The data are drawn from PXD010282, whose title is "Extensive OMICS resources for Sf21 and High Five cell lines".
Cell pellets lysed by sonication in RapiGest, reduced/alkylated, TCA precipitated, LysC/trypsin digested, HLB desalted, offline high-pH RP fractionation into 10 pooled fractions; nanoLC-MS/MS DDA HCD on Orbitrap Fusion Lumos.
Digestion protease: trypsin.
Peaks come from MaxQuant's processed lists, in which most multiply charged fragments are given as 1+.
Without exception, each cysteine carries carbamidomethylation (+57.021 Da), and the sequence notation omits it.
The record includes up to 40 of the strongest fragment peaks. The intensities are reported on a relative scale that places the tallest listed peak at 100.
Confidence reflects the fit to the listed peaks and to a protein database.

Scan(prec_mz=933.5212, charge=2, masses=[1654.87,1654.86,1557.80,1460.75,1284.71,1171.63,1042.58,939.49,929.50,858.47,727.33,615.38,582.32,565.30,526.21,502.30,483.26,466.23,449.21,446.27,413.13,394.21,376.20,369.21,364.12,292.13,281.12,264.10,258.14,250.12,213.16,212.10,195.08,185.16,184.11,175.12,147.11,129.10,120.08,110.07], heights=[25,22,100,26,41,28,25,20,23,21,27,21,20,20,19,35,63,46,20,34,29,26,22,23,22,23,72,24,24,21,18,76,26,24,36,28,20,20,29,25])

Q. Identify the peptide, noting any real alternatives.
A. NPSLAVIELANELNIQK [99%]

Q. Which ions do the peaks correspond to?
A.
y1-H2O: 129.10
y1: 147.11
a2: 184.11
internal VI-CO: 185.16
b2-NH3: 195.08
b2: 212.10
internal VI: 213.16
y2-NH3: 258.14
b3-H2O: 281.12
internal PSLA: 369.21
b4-H2O: 394.21
b5-NH3: 466.23
b5: 483.26
y4: 502.30
b6-NH3: 565.30
b6: 582.32
y5: 615.38
y7: 858.47
y8: 929.50
y9: 1042.58
y10: 1171.63
y11: 1284.71

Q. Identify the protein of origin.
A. Carboxylic ester hydrolase (SFRICE_008490, A0A2H1WUS0, Spodoptera frugiperda), residues 227 to 243; it is shared, with other genes numbering 1.

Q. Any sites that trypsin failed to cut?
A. The peptide contains none.

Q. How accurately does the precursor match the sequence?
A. Expected m/z 933.5202; deviation +1.1 ppm.

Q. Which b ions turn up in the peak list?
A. b2, b5 and b6.